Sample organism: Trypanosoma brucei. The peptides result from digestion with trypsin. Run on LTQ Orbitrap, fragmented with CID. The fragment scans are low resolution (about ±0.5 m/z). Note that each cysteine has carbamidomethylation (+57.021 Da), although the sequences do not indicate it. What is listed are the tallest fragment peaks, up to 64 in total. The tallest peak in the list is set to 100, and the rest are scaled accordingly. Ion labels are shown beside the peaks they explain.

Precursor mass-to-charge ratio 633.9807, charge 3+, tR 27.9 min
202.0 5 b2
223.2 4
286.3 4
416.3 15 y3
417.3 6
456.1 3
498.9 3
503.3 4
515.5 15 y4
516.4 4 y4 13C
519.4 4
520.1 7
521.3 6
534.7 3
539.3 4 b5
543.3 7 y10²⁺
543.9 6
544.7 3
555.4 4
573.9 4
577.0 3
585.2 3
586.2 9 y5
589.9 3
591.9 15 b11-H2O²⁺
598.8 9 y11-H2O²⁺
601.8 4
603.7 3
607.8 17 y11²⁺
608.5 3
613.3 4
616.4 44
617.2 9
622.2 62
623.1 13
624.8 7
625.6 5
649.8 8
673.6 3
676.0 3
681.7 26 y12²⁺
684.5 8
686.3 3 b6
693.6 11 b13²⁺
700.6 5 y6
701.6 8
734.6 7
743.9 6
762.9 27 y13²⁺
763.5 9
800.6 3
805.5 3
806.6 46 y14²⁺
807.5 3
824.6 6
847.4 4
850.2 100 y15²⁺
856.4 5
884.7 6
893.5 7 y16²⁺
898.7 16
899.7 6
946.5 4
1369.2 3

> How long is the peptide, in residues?
Residues: 17.

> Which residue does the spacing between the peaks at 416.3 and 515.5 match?
With a residue mass of 99.1, valine (V) matches the gap of 99.2.

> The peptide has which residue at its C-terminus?
R (arginine).

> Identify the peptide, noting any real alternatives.
NSSSYFEGKAENAVLQR
Estimated probability: 99%
Runners-up: none in contention